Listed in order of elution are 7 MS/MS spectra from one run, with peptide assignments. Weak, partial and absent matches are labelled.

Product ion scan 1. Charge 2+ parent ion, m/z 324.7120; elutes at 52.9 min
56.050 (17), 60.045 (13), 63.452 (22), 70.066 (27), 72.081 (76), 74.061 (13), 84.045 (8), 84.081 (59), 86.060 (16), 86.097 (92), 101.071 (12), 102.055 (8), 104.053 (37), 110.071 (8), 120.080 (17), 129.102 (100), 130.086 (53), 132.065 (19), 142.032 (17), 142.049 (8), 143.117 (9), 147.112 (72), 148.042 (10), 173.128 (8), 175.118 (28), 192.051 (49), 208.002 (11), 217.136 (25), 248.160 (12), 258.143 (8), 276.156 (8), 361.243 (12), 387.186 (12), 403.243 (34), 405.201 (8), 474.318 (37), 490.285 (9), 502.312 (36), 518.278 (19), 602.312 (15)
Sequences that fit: no reliable match
Observed mass: 647.409 Da

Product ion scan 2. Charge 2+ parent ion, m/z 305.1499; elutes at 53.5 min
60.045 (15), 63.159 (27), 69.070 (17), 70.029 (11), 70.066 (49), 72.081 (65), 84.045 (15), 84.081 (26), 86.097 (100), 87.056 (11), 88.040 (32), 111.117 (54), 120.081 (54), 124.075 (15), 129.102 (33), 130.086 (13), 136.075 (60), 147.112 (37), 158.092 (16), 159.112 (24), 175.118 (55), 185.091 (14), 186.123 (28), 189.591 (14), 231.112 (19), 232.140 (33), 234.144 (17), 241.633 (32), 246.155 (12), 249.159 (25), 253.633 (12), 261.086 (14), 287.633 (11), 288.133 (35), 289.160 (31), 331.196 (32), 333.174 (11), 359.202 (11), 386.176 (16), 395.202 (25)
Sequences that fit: unassigned
Observed mass: 608.285 Da

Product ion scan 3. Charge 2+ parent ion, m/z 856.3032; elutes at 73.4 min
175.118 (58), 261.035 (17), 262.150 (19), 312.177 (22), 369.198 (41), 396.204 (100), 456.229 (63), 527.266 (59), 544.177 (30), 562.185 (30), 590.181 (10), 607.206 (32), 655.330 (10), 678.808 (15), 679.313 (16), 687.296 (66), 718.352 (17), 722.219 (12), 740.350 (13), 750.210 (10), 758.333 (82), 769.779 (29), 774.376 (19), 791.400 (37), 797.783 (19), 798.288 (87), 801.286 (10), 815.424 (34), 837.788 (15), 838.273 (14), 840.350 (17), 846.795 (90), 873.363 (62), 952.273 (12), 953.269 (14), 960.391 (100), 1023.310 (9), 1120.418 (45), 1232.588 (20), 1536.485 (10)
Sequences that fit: unidentified
Observed mass: 1710.592 Da

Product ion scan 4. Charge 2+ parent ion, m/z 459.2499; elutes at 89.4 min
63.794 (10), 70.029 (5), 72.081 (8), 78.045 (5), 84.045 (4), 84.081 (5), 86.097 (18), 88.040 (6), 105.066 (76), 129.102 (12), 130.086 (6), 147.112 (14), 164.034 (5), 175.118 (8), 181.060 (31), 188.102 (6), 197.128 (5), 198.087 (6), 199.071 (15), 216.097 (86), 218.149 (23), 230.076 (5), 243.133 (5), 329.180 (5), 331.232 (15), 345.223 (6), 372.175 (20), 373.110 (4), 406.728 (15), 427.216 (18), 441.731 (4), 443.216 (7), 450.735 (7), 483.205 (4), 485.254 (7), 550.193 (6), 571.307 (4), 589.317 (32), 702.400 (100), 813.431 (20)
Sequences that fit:
1) SQLEEIAK (fairly high)
Elemental formula: C39H68N10O15; Backbone bonds with an ion: 5 of 7; Observed mass: 916.485 Da
Marked peaks:
147.112	y1
218.149	y2
331.232	y3
589.317	y5
702.400	y6
216.097	b2
329.180	b3
129.102	y1-H2O
130.086	y1-NH3
571.307	y5-H2O
813.431	y7-NH3
406.728	y7-H2O^2
198.087	b2-H2O
199.071	b2-NH3
188.102	a2
450.735	precursor-NH3^2
243.133	internal-LE
372.175	internal-LEE
84.045	imm(E-H2O)
84.081	imm(K-NH3)
86.097	imm(L/I)

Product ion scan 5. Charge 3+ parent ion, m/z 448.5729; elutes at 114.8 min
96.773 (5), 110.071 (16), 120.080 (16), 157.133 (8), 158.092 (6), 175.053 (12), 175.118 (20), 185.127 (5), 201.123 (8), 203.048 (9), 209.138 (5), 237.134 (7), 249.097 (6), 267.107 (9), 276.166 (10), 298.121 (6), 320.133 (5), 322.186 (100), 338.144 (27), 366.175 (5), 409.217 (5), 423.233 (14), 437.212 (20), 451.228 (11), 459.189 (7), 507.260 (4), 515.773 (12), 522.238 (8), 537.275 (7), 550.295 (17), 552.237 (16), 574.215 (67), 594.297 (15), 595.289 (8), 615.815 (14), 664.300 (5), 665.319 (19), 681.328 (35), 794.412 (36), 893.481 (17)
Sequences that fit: no peptide assigned
Observed mass: 1342.697 Da

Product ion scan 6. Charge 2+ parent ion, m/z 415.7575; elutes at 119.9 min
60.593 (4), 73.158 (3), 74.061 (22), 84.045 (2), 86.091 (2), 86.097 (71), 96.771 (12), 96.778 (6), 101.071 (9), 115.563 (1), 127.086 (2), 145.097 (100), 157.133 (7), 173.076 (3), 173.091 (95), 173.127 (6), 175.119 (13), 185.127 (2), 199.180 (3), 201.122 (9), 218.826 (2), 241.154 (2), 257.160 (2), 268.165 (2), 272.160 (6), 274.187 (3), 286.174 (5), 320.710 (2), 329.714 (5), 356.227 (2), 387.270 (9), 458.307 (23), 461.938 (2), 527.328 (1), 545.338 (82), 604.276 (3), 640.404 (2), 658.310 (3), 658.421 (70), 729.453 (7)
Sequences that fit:
1) TALSGLIR (fairly high)
Elemental formula: C36H67N11O11; Backbone bonds with an ion: 5 of 7; Observed mass: 829.500 Da
Marked peaks:
175.119	y1
458.307	y4
545.338	y5
658.421	y6
329.714	y6^2
729.453	y7
173.091	b2
286.174	b3
527.328	y5-H2O
640.404	y6-H2O
320.710	y6-H2O^2
356.227	y7-H2O^2
268.165	b3-H2O
74.061	a1
145.097	a2
157.133	internal-AL-CO
173.127	internal-LS-CO
185.127	internal-AL
201.122	internal-LS
272.160	internal-ALS
86.097	imm(L/I)

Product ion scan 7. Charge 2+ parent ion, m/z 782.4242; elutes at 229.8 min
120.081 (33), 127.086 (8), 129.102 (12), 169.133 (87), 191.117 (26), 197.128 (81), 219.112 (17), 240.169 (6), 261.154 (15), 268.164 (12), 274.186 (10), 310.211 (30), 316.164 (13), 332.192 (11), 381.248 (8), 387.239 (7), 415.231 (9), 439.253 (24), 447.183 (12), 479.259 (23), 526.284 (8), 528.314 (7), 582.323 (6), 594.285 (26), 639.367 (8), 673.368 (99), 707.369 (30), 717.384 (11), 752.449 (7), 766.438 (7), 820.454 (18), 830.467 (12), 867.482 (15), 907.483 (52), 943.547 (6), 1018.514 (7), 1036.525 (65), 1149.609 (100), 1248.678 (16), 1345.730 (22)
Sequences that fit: unassigned
Observed mass: 1562.834 Da

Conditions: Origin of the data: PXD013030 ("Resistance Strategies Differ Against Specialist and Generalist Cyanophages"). Digestion of the proteins employed trypsin. Setup: Q Exactive, HCD.